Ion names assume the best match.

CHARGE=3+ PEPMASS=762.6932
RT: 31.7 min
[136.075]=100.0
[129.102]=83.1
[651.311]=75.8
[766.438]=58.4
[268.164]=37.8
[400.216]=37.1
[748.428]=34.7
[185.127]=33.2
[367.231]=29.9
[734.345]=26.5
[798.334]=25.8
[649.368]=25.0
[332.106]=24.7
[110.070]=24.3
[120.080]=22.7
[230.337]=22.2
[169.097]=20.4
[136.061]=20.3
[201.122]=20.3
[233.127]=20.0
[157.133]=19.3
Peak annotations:
651.31  y6
798.33  y7
185.13  b2
400.22  b4
766.44  b8
129.10  y1-H2O
201.12  y2-NH3
734.35  y7-CH4SO
649.37  b7-H2O
748.43  b8-H2O
157.13  a2
169.10  int PA
268.16  int PAV
332.11  int TDD
367.23  int PAVV
136.08  imm Y
Plausible peptides:
* LANTPAVVVTDDYEM(ox)GTQM(ox)AK (confidence 0.90)
Intensity explained: 86% | Bonds covered: 5 of 20 | Protein match: Chaperone protein HtpG (htpG, P22359) | Location: 541-561 | Protein's organism: Vibrio cholerae

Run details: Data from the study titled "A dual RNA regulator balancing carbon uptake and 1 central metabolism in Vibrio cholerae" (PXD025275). Sample: Vibrio cholerae O1 biovar El Tor str. N16961. Experimental condition: material: cell lysate immunoprecipitate; genotype: wild type with SPA-tagged vcdP over-expression plasmid; treatment: anti-FLAG pull-down; medium: LB; time: mid-log phase. The digest was prepared with trypsin. Acquisition details: instrument Q Exactive Plus, fragmentation HCD.